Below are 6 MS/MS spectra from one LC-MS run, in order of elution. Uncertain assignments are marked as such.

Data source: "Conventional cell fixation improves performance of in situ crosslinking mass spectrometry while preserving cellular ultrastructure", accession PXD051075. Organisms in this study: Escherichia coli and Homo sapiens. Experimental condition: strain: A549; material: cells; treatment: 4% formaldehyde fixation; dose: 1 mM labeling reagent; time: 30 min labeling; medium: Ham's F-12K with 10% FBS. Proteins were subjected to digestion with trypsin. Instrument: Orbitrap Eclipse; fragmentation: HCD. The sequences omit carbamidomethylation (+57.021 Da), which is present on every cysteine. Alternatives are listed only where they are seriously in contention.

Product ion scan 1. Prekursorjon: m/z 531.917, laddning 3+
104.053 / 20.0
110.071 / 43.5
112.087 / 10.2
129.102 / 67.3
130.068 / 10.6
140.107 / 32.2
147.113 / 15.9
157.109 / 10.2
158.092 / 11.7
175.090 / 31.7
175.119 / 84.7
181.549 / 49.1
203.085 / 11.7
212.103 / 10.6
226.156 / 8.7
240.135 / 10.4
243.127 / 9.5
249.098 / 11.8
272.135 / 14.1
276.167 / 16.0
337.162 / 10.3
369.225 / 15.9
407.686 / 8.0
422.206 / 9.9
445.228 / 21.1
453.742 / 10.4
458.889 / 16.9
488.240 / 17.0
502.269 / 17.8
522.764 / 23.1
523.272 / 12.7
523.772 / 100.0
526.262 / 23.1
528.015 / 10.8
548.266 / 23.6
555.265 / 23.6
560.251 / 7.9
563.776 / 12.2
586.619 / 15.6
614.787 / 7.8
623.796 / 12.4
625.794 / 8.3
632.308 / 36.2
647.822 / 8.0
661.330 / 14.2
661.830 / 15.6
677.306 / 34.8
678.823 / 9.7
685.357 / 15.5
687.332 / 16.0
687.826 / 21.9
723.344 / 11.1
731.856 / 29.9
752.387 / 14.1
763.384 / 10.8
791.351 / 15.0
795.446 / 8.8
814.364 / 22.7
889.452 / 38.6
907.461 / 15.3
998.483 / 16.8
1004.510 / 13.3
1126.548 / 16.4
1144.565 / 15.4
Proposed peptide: MAQHQK(prop)HENQMR
Confidence: fairly confident
Labelled peaks: 104.05 -> imm M; 110.07 -> imm H; 112.09 -> imm R-NH3; 157.11 -> y1-H2O; 158.09 -> y1-NH3; 175.09 -> a2; 175.12 -> y1; 203.09 -> b2; 337.16 -> int. AQH; 407.69 -> y6++; 488.24 -> y11+++; 548.27 -> y4; 555.27 -> y8-NH3++; 563.78 -> y8++; 623.80 -> y9-NH3++; 632.31 -> y9++; 677.31 -> y5; 687.33 -> y10-H2O++; 687.83 -> y10-NH3++; 723.34 -> y11-NH3++; 731.86 -> y11++; 814.36 -> y6; 998.48 -> y7; 1126.55 -> y8

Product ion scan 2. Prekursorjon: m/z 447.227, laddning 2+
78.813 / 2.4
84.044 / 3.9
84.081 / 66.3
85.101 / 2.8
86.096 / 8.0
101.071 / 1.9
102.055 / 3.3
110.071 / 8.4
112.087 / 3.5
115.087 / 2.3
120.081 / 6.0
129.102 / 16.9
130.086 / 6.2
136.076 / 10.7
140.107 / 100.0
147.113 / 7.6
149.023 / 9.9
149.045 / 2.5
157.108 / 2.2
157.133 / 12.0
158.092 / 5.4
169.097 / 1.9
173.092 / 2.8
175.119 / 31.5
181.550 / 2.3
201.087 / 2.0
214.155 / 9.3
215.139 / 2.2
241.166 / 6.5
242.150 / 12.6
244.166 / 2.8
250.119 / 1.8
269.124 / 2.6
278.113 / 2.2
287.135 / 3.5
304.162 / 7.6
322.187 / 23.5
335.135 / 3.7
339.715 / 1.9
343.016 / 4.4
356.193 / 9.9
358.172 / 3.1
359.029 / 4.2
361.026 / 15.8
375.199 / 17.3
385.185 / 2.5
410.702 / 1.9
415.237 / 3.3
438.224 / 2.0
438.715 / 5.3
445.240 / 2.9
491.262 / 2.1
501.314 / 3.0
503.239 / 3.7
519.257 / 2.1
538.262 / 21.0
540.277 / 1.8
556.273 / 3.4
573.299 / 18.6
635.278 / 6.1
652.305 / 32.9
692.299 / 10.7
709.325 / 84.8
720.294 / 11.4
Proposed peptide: K(prop)GNYAER
Confidence: fairly confident
Labelled peaks: 84.04 -> imm E-H2O; 102.06 -> imm E; 112.09 -> imm R-NH3; 136.08 -> imm Y; 157.11 -> y1-H2O; 157.13 -> a1; 158.09 -> y1-NH3; 173.09 -> int. AE-CO; 175.12 -> y1; 201.09 -> int. AE; 214.16 -> a2; 242.15 -> b2; 250.12 -> int. NY-CO; 278.11 -> int. NY; 287.14 -> y2-NH3; 304.16 -> y2; 335.14 -> int. GNY; 356.19 -> b3; 358.17 -> y3-NH3; 375.20 -> y3; 438.22 -> p-H2O++; 438.72 -> p-NH3++; 491.26 -> a4; 519.26 -> b4; 538.26 -> y4; 635.28 -> y5-NH3; 652.31 -> y5; 692.30 -> y6-NH3; 709.33 -> y6

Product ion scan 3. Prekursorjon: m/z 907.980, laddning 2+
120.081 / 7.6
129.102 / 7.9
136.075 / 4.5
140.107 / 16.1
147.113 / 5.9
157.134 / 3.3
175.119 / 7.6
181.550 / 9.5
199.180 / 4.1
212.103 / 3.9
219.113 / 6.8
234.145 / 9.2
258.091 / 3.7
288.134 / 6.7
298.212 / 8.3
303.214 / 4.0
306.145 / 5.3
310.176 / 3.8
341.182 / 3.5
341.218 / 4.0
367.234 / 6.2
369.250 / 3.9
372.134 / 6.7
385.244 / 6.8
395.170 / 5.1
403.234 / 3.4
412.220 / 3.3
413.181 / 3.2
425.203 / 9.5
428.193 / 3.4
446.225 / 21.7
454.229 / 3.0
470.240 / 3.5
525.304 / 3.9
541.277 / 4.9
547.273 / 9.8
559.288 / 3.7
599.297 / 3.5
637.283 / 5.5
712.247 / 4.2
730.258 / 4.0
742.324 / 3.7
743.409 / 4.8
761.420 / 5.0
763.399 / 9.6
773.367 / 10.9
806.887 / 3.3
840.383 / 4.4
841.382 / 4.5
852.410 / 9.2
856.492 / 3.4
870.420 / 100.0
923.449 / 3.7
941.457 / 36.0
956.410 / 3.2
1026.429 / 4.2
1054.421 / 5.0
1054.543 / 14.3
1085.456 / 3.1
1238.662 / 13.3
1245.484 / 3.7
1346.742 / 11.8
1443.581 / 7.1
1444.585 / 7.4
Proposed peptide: FASASIK(prop)IAPPETPDSK
Confidence: fairly confident
Labelled peaks: 120.08 -> imm F; 129.10 -> y1-H2O; 147.11 -> y1; 219.11 -> b2; 234.15 -> y2; 288.13 -> b3-H2O; 298.21 -> int. IK(prop); 306.15 -> b3; 367.23 -> int. SIK(prop)-H2O; 369.25 -> int. K(prop)IA; 385.24 -> int. SIK(prop); 425.20 -> int. PPET; 446.23 -> y4; 547.27 -> y5; 559.29 -> b6-H2O; 637.28 -> int. PPETPD; 743.41 -> b7-H2O; 761.42 -> b7; 773.37 -> y7; 852.41 -> y8-H2O; 856.49 -> b8-H2O; 870.42 -> y8; 923.45 -> y9-H2O; 941.46 -> y9; 1054.54 -> y10; 1238.66 -> y11

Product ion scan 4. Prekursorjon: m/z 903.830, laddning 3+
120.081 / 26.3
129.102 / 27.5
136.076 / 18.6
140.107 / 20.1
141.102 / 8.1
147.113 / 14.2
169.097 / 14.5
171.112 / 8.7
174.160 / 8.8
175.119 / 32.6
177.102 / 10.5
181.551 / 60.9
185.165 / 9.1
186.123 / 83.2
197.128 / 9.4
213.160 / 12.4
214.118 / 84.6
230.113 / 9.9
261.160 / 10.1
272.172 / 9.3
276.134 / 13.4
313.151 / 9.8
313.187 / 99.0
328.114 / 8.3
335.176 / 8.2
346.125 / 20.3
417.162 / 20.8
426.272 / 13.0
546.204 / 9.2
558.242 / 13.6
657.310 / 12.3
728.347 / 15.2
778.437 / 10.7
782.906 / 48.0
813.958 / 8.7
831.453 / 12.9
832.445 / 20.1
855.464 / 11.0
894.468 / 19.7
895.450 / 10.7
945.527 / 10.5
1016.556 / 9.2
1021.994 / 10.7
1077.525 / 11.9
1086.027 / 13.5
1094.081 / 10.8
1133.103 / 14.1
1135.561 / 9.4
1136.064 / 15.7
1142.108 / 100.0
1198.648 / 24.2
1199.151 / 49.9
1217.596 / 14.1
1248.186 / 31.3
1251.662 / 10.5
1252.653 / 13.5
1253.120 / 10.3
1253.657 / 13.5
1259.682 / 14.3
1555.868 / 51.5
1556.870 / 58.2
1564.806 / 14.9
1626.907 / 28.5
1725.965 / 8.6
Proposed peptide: NVVLPTETEVAPAKDVTLLK(prop)ETER picked at isotope +1
Confidence: tentative
Labelled peaks: 141.10 -> int. AP-CO; 169.10 -> int. AP; 171.11 -> int. VA; 175.12 -> y1; 185.17 -> int. VL-CO; 186.12 -> a2; 213.16 -> int. VL; 214.12 -> b2; 313.19 -> b3; 426.27 -> b4; 558.24 -> int. PTETE; 657.31 -> int. PTETEV; 778.44 -> y13++; 782.91 -> b15++; 813.96 -> y14++; 831.45 -> y6; 832.45 -> b16++; 1133.10 -> y20-H2O++; 1142.11 -> y20++; 1198.65 -> y21++; 1199.15 -> y21++ iso1; 1248.19 -> y22++; 1259.68 -> y10; 1555.87 -> y13; 1556.87 -> y13 iso1; 1564.81 -> b15; 1626.91 -> y14; 1725.97 -> y15

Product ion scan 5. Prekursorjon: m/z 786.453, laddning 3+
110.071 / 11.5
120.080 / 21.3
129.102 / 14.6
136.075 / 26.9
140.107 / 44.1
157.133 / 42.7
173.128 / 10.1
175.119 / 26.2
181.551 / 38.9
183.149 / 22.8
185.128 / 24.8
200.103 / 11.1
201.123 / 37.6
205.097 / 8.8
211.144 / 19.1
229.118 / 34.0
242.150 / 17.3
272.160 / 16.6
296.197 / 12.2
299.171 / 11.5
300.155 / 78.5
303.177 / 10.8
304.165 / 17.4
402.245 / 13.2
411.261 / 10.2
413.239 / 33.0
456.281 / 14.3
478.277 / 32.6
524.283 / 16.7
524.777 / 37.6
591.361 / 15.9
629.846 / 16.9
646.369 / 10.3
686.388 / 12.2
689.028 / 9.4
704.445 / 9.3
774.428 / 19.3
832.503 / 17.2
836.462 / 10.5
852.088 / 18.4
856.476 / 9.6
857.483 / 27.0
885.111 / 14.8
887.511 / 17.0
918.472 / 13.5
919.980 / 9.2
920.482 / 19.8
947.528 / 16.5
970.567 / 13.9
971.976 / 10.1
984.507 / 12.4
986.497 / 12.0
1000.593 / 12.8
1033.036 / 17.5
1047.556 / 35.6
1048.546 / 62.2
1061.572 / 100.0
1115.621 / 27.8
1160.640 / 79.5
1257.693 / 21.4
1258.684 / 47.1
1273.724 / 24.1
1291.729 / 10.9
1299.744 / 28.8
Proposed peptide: not identified

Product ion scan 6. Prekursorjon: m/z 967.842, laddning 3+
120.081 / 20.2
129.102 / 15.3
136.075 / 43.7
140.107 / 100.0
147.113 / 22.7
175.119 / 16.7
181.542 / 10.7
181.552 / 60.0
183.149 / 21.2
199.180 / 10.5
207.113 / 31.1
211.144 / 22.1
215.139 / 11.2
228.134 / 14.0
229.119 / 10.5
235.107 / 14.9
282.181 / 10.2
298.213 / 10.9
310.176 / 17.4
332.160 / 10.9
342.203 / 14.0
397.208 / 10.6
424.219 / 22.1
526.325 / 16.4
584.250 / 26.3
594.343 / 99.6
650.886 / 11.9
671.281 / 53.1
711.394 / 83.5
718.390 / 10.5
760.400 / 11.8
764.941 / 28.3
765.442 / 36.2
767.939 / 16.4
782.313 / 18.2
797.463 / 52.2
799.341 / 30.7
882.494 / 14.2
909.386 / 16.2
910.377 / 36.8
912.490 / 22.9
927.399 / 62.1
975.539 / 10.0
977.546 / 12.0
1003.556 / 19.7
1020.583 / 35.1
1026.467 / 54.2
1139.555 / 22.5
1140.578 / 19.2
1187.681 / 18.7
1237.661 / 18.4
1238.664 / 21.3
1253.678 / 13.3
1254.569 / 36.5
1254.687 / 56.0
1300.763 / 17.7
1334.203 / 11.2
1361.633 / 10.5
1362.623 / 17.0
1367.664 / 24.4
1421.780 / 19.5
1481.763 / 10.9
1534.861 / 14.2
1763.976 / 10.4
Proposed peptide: AYPLADAHLTK(prop)K(prop)LLDLVQQSCNYK
Confidence: fairly confident
Labelled peaks: 129.10 -> y1-H2O; 136.08 -> imm Y; 147.11 -> y1; 183.15 -> int. PL-CO; 207.11 -> a2; 211.14 -> int. PL; 215.14 -> int. LT; 228.13 -> int. VQ; 229.12 -> int. LD; 235.11 -> b2; 282.18 -> int. PLA; 298.21 -> int. K(prop)L; 310.18 -> y2; 332.16 -> b3; 342.20 -> int. LLD; 397.21 -> int. PLAD; 424.22 -> y3; 526.33 -> int. K(prop)LLD; 584.25 -> y4; 671.28 -> y5; 711.39 -> b12++; 767.94 -> b13++; 782.31 -> y6-NH3; 799.34 -> y6; 909.39 -> y7-H2O; 910.38 -> y7-NH3; 927.40 -> y7; 1026.47 -> y8; 1139.56 -> y9; 1237.66 -> b11; 1238.66 -> b11 iso1; 1254.57 -> y10; 1334.20 -> y22++; 1367.66 -> y11; 1421.78 -> b12; 1534.86 -> b13